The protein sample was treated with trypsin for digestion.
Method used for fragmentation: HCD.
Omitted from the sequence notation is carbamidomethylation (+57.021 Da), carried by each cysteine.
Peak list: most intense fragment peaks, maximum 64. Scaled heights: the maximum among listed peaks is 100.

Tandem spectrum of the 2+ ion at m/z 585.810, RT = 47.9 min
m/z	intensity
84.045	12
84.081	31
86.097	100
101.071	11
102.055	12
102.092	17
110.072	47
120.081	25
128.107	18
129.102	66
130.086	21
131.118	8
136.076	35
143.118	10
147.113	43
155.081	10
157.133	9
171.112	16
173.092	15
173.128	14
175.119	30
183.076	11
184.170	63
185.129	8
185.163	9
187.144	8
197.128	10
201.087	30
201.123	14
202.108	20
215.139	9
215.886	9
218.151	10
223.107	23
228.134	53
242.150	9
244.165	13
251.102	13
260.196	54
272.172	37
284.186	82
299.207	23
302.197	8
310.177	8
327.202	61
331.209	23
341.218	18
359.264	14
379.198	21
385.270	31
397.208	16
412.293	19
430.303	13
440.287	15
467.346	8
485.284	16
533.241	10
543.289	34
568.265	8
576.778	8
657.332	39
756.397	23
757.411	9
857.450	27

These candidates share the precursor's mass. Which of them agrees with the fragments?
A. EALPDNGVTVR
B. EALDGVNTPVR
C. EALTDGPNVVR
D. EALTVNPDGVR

Selected: D, EALTVNPDGVR. Matched b and y ion counts: 3 for A, 3 for B, 4 for C and 7 for D.

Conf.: secure, 99%
Fragment assignments:
mz,ion
175.119,y1 +R
331.209,y3 +GV
543.289,y5 +PD
657.332,y6 +N
756.397,y7 +V
857.450,y8 +T
201.087,b2 +EA
183.076,b2-H2O
397.208,b4-H2O
102.055,a1
173.092,a2
84.045,imm(E-H2O)
86.097,imm(L/I)